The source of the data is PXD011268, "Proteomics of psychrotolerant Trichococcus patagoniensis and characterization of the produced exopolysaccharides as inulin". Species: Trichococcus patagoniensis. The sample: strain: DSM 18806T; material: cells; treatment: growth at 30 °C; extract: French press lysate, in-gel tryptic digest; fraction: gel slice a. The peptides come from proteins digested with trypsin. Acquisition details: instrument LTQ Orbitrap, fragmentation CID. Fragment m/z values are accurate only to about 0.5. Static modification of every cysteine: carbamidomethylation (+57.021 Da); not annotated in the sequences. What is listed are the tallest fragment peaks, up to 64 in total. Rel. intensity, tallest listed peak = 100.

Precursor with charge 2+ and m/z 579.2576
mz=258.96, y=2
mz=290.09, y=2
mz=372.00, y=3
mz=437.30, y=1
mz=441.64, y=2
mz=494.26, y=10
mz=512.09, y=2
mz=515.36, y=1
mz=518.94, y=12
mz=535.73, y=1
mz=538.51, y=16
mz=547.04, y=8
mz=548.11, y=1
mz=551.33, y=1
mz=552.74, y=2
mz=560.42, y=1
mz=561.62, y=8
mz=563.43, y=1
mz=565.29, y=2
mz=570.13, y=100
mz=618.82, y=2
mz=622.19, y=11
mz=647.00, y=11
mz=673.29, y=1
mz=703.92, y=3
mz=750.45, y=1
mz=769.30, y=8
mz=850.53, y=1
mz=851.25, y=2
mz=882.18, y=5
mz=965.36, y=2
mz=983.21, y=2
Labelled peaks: 290.09: y2 +DR; 494.26: y4 +GF; 622.19: y6 +GA; 769.30: y7 +M[Oxidation]; 882.18: y8 +L; 441.64: y8(2+); 547.04: y5-H2O; 372.00: b3-NH3; 518.94: b4-NH3; 570.13: prec-H2O(2+)
Assignment: QM[Oxidation]LM[Oxidation]GAGFDR
How sure: secure
PTMs: oxidation on M2 and oxidation on M4; Molecular formula: C47H76N14O16S2; Monoisotopic mass: 1156.5005 Da; Precursor error: +0.1 ppm; Bond coverage: 5 of 9; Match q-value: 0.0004; Protein: Aspartate--tRNA ligase (aspS, A0A2T5IKC0); Organism: Trichococcus patagoniensis